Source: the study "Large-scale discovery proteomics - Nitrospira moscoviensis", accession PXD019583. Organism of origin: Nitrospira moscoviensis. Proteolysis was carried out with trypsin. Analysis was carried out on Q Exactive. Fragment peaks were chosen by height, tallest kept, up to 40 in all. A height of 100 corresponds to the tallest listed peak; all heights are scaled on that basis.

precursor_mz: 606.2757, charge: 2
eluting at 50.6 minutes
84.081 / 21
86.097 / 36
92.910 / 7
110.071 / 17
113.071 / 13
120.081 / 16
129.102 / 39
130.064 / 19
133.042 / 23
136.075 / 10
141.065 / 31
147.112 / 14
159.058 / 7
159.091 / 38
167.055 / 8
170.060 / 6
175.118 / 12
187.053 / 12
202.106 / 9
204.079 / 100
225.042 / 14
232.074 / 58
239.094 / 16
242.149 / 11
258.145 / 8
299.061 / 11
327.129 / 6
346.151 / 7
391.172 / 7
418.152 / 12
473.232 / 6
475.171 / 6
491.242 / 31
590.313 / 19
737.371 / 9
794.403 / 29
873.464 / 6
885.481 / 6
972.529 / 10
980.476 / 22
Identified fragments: y1 147.11, y5 491.24, y6 590.31, y7 737.37, y8 794.40, y9 980.48, b2 232.07, b3 418.15, b4 475.17, y1-H2O 129.10, y2-H2O 258.15, y5-H2O 473.23, a1 133.04, a2 204.08, internal WGF 391.17, imm(K-NH3) 84.08, imm(F) 120.08, imm(W) 159.09
Candidate: C(+57.02)AWGFVGGTEK
Confidence: 99%
PTMs: carbamidomethylation on C1
Theoretical neutral mass: 1210.5441 Da
Explained intensity: 62%
Cleavages seen: 6 of 10
Protein: Uncharacterized protein (NITMOv2_4476, A0A0K2GIT2)
Location: 106-116
Protein's organism: Nitrospira moscoviensis
Observed mass: 1210.537 Da
Termini: one end was not made by the enzyme
Residues whose order the peaks leave open: C1-A2, G7-E10